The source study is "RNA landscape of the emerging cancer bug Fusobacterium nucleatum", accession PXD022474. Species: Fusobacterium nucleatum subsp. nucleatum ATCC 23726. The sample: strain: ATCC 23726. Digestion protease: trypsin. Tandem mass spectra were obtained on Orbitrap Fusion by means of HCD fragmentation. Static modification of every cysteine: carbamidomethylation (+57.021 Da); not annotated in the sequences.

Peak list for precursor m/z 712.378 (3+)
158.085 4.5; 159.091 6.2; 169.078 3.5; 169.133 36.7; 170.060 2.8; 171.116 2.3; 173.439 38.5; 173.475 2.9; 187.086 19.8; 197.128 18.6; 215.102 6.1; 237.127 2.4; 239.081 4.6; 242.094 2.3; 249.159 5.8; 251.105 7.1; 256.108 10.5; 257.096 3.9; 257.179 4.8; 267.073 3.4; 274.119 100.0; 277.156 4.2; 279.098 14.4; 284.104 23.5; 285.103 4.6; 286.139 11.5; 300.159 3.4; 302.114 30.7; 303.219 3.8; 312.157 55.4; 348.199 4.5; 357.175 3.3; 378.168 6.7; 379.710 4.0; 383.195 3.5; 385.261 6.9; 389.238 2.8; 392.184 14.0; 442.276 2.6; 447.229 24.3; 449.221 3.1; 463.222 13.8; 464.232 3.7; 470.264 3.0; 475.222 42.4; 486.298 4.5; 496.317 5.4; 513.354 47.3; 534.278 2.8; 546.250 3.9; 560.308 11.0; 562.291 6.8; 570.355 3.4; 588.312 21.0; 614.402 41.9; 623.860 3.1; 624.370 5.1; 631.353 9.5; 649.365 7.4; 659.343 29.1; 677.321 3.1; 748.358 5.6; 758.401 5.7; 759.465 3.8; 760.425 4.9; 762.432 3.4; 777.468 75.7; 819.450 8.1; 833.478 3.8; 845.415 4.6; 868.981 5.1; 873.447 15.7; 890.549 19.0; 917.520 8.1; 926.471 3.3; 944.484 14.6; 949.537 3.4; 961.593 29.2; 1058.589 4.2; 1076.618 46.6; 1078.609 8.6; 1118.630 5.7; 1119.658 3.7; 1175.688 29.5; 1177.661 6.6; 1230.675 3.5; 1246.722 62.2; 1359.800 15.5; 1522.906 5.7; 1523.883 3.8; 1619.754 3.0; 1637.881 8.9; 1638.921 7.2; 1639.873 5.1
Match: DWPVDYIAVDAIYTPIRK
Confidence: 98%
PTMs: none
Backbone bonds with an ion: 13 of 17
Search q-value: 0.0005
Organism: Fusobacterium nucleatum
Observed mass: 2134.112 Da
Peak assignments: 274.119 [a2]; 777.468 [y6]; 1246.722 [y11]; 312.157 [int(PVD)]; 513.354 [y4]; 1076.618 [y9]; 475.222 [int(PVDY)]; 614.402 [y5]; 169.133 [int(PV-CO)]; 302.114 [b2]; 1175.688 [y10]; 961.593 [y8]; 659.343 [int(PVDYIA)]; 284.104 [b2-H2O]; 890.549 [y7]; 197.128 [int(PV)]; 1359.800 [y12]; 279.098 [int(DY)]; 392.184 [int(DYI)]; 463.222 [int(DYIA)]; 286.139 [int(AVD)]; 1637.881 [y14]; 819.450 [y14 2+]; 917.520 [y16 2+]; 251.105 [int(DY-CO)]; 378.168 [int(VDY)]; 159.091 [W immonium]; 215.102 [int(VD)]; 249.159 [int(YI-CO)]; 496.317 [y4-NH3]; 868.981 [y15 2+]; 760.425 [y6-NH3]; 257.179 [y4 2+]; 1058.589 [y9-H2O]; 277.156 [int(YI)]; 303.219 [y2]; 759.465 [y6-H2O]; 300.159 [int(DAI)]; 623.860 [y11 2+]; 389.238 [y6 2+]; 171.116 [int(AV)]